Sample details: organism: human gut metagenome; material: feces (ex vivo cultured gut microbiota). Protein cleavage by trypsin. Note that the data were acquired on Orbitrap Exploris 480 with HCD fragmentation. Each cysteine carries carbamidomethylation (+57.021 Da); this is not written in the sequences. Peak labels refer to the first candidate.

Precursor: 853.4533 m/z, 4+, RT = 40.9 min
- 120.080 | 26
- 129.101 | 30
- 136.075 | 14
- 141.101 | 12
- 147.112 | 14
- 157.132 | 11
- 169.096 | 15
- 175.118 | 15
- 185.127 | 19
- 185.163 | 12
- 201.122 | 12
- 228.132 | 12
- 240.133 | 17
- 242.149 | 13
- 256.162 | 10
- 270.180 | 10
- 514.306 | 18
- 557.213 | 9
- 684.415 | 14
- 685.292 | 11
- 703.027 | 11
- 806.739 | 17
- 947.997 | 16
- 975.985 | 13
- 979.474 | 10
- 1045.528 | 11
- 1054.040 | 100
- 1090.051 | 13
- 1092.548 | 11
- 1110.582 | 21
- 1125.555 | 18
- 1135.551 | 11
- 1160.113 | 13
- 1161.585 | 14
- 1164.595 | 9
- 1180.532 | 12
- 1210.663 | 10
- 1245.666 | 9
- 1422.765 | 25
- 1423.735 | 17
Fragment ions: y_1 +R (175.118), y_5 (514.306), y_7 +AV (684.415), y_14 (1422.765), y_19++ (947.997), y_21++ +PD (1054.040), y_21+++ (703.027), y_22++ +I (1110.582), y_23++ +V (1160.113), b_2 +LA (185.127), b_3 +A (256.162), b_10 (979.474), b_11 +I (1092.548), y_21-NH3++ (1045.528), a_2 (157.132), int. AVG (228.132), int. GIV (270.180), int. PDSAGE (557.213), immonium F (120.080)
First choice: LAAETTTSFGIVIPDSAGEKPDQGEVIAVGPGKR
Confidence: 0.90
Share of listed intensity explained: 55%
Bond coverage: 11 of 33
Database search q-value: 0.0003
Precursor neutral mass: 3409.784 Da